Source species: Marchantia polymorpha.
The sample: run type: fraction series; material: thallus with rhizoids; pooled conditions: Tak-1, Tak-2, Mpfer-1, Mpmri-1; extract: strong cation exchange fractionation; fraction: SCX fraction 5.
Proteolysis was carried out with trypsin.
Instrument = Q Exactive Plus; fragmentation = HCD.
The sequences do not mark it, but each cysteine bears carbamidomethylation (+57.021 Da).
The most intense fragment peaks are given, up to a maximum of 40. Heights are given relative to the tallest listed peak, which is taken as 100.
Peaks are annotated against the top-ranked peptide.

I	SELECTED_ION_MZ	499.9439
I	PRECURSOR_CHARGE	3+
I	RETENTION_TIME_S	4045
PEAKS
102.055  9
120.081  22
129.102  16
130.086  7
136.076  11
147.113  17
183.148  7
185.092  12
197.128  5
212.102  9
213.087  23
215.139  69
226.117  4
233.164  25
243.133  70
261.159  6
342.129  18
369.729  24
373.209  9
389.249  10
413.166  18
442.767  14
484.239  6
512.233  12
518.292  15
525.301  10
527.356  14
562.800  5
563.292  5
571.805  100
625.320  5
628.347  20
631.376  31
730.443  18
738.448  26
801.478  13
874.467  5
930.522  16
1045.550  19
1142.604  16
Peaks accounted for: y_1 = 147.113, y_3 = 389.249, y_4 = 518.292, y_5 = 631.376, y_6 = 730.443, y_7 = 801.478, y_8 = 930.522, y_9 = 1045.550, y_10 = 1142.604, y_10²⁺ = 571.805, y_11²⁺ = 628.347, b_2 = 243.133, y_1-H2O = 129.102, y_1-NH3 = 130.086, y_10-H2O²⁺ = 562.800, y_10-NH3²⁺ = 563.292, a_2 = 215.139, internal PD-CO = 185.092, internal PD = 213.087, internal PDE = 342.129, internal PDEA = 413.166, internal PDEAV = 512.233, internal PDEAVI = 625.320, immonium E = 102.055
Best match: LEIPDEAVIENKK (99%)
Modifications: none | Monoisotopic mass: 1496.8086 Da | Precursor mass error: +0.8 ppm | Intensity explained: 73% | Backbone bonds with an ion: 10 of 12 | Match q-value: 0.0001 | Protein match: UTP--glucose-1-phosphate uridylyltransferase (AXG93_267s1180, A0A176VMI2) | Protein positions: 454-466 | Order not fixed by the main ion series: L1-E2, N11-K12